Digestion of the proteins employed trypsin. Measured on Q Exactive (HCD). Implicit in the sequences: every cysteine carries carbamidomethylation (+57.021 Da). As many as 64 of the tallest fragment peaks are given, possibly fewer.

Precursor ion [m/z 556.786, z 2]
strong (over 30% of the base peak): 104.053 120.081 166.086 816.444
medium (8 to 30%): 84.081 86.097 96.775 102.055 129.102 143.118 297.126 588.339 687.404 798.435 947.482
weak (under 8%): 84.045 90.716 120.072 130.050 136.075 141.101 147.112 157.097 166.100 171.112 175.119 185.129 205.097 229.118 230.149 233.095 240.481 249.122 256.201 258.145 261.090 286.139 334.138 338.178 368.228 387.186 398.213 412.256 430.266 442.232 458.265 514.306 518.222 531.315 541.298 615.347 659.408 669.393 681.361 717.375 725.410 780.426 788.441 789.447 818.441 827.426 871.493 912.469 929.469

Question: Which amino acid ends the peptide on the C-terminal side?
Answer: F, phenylalanine.

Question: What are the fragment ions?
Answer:
84.05  imm(E-H2O)
84.08  imm(K-NH3)
102.06  imm(E)
104.05  imm(M)
120.08  imm(F)
129.10  int(GV-CO)
157.10  int(GV)
166.09  y_1
229.12  int(VE)
230.15  b_2
233.10  int(EM-CO)
258.15  int(VTG)
261.09  int(EM)
286.14  int(GVE)
297.13  y_2
387.19  int(TGVE)
412.26  b_4-H2O
430.27  b_4
531.32  b_5
588.34  b_6
659.41  a_7
669.39  b_7-H2O
687.40  b_7
798.44  b_8-H2O
816.44  b_8
929.47  b_9-H2O
947.48  b_9

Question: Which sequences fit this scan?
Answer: KTTVTGVEMF
Chance of being right: 99%

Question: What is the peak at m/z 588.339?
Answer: m/z 588.339 corresponds to b_6, i.e. the first 6 residues (KTTVTG), charge 1+.

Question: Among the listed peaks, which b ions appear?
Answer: b2, b4, b5, b6, b7, b8 and b9.

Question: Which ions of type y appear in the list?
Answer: y1 and y2.